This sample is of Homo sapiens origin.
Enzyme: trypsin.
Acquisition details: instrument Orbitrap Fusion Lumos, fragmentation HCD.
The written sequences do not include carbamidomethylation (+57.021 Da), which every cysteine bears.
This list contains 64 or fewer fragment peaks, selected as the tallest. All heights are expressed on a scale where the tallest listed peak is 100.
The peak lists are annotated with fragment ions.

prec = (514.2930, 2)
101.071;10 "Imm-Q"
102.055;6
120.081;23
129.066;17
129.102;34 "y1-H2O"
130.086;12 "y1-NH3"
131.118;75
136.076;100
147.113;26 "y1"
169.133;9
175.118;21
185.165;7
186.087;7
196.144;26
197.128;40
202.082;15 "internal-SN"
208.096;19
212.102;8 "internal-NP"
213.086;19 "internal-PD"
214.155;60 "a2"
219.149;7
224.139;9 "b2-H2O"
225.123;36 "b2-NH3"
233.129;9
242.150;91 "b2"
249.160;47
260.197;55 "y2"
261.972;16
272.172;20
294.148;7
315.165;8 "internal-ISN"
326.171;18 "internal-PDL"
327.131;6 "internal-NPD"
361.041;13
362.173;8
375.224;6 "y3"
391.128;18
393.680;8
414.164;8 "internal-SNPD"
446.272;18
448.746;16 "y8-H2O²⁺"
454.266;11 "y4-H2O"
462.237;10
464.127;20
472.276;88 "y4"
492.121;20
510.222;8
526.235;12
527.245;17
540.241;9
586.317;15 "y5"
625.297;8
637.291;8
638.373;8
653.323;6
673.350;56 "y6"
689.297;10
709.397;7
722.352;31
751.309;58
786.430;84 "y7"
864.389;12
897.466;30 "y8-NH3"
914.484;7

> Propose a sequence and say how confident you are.
LQISNPDLK (prob. 0.99)

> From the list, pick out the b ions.
b2.

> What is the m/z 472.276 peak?
The peak at m/z 472.276 is the ion y4, which here means the last 4 residues (PDLK), charge 1+.

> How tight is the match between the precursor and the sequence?
The theoretical m/z is 514.2928, which gives an error of +0.5 ppm.